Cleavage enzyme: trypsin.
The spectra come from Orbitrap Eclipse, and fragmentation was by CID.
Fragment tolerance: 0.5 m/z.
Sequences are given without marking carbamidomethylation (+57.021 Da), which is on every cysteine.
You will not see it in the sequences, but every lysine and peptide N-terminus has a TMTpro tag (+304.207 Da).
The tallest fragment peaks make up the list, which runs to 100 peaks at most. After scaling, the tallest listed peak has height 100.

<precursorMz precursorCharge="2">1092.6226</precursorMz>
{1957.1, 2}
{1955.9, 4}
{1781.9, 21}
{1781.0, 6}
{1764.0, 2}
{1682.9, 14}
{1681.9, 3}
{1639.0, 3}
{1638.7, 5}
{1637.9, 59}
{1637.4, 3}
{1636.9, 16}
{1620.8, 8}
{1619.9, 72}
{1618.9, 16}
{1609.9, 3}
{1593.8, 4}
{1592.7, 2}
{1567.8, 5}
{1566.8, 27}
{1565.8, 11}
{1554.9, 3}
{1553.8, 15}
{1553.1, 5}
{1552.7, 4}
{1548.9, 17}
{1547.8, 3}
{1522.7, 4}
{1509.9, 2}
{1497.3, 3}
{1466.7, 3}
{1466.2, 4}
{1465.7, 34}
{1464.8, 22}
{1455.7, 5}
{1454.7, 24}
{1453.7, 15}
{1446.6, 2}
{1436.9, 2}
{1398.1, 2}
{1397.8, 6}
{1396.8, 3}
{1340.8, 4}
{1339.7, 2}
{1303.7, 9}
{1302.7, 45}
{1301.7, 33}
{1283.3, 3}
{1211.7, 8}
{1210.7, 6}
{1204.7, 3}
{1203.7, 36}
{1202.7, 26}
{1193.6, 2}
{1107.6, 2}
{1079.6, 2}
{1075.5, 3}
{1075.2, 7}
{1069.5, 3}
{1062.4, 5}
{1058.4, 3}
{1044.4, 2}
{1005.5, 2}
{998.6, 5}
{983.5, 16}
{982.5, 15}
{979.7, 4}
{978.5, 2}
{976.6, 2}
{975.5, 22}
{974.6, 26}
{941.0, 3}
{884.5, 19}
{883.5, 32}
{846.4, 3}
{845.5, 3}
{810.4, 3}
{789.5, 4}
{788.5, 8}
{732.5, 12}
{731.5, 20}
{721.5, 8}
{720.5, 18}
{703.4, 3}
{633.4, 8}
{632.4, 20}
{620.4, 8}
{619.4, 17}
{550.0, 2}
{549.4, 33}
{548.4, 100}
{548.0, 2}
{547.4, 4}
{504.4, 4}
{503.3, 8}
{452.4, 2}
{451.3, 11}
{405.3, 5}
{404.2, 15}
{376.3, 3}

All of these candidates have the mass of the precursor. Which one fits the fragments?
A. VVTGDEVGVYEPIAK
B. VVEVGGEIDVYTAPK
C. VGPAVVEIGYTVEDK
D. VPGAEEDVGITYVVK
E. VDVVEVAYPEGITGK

Candidate B, VVEVGGEIDVYTAPK.

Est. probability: 0.99
Peak labels:
a1 376.3
b1 404.2
b1 13C 405.3
y1 451.3
y1 13C 452.4
b2 503.3
b2 13C 504.4
y2 548.4
y2 13C 549.4
y3 619.4
y3 13C 620.4
b3 632.4
b3 13C 633.4
y4 720.5
y4 13C 721.5
b4 731.5
b4 13C 732.5
b5 788.5
b5 13C 789.5
b6 845.5
y5 883.5
y5 13C 884.5
b7 974.6
y6 982.5
y7-H2O 1079.6
y8-NH3 1193.6
b9 1202.7
y8 1210.7
b10 1301.7
y9 1339.7
y10 1396.8
y11 1453.7
b11 1464.8
b12-H2O 1547.8
b12 1565.8
b13-H2O 1618.9
b13 1636.9
y13 1681.9
y14-NH3 1764.0
y14 1781.0